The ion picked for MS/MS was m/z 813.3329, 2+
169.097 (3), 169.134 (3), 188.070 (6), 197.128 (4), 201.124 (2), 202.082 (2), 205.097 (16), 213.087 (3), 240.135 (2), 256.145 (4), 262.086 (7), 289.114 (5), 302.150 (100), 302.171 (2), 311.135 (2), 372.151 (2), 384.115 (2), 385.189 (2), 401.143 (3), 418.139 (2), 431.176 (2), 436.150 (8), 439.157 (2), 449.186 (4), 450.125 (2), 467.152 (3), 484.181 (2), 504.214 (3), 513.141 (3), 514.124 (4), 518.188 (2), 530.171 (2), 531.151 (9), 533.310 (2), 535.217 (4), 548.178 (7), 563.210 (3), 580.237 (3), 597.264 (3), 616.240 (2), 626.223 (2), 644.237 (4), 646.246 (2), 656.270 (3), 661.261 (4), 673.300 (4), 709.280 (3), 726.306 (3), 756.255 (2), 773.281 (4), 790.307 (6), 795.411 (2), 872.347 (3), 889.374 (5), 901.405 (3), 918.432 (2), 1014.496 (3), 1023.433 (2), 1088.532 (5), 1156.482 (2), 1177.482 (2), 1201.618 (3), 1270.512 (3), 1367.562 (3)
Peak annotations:
205.097 y(1) +W
302.150 y(2) +P
449.186 y(3) +M(+15.99)
401.143 b(4)
548.178 b(5) +M(+15.99)
661.261 b(6) +L
790.307 b(7) +E
889.374 b(8) +V
1177.482 b(11) +SSN
385.189 y(3)-CH4SO
431.176 y(3)-H2O
673.300 y(6)-CH4SO
901.405 y(8)-CH4SO
1014.496 y(9)-CH4SO
384.115 b(4)-NH3
484.181 b(5)-CH4SO
530.171 b(5)-H2O
531.151 b(5)-NH3
597.264 b(6)-CH4SO
644.237 b(6)-NH3
726.306 b(7)-CH4SO
773.281 b(7)-NH3
872.347 b(8)-NH3
202.082 SN internal
262.086 NM(+15.99) internal
289.114 SSN internal
436.150 SSNM(+15.99) internal
504.214 NM(+15.99)LE internal
First choice: NGDNM(+15.99)LEVSSNM(+15.99)PW
Conf.: 99%
Modified residues: oxidation on M5 and oxidation on M12
Calculated monoisotopic mass: 1624.6498 Da
Precursor mass error: +0.9 ppm
Bond coverage: 8 of 13
Protein: Elongation factor 1-alpha (eef-1A.1, P53013)
Organism: Caenorhabditis elegans
Measured neutral mass: 1624.651 Da
Residues the ladder does not order: N1-N4, S9-N11

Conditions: In terms of species, the sample is from Caenorhabditis elegans. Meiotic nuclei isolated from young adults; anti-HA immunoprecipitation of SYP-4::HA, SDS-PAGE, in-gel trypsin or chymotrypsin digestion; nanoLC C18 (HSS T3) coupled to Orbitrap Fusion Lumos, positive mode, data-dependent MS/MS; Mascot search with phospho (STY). Protease: chymotrypsin.